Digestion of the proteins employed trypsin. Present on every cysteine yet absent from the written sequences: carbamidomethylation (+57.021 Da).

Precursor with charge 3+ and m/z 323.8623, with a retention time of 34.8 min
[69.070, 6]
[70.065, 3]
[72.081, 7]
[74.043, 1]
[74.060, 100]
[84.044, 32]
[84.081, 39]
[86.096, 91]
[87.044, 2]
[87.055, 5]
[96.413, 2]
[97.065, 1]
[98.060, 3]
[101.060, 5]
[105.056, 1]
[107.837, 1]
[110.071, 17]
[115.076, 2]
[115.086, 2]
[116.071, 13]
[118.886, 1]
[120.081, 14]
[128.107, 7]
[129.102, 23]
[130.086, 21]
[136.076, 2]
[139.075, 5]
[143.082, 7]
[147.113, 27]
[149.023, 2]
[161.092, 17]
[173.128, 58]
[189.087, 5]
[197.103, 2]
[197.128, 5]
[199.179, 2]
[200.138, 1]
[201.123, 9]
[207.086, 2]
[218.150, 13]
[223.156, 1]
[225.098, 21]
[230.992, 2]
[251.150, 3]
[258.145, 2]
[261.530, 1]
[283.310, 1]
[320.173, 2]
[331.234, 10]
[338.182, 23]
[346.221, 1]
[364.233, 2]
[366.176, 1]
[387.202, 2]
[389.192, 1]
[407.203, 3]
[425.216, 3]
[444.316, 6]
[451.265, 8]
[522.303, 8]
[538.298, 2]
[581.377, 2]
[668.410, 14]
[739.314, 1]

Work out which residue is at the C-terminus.
Lysine (K)

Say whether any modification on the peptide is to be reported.
Negative.

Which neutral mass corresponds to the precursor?
It is 968.565 Da, since (m/z − 1.00728) × 3 gives that value.

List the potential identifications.
TSISHIIAK (high)

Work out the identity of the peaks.
- 74.06: y1^2+
- 84.08: imm K-NH3
- 86.10: imm L/I
- 110.07: imm H
- 129.10: y1-H2O
- 130.09: y1-NH3
- 147.11: y1
- 161.09: a2
- 189.09: b2
- 197.10: internal SH-CO
- 200.14: y2-H2O
- 201.12: y2-NH3
- 207.09: internal SH-H2O
- 218.15: y2
- 223.16: internal HI-CO
- 225.10: internal SH
- 251.15: internal HI
- 320.17: b6^2+
- 331.23: y3
- 338.18: internal ISH
- 364.23: internal HII
- 425.22: internal SISH
- 444.32: y4
- 451.27: internal ISHI
- 581.38: y5
- 668.41: y6

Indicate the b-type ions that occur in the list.
b2 and b6.

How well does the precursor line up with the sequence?
Calc. m/z 323.8624, error -0.4 ppm.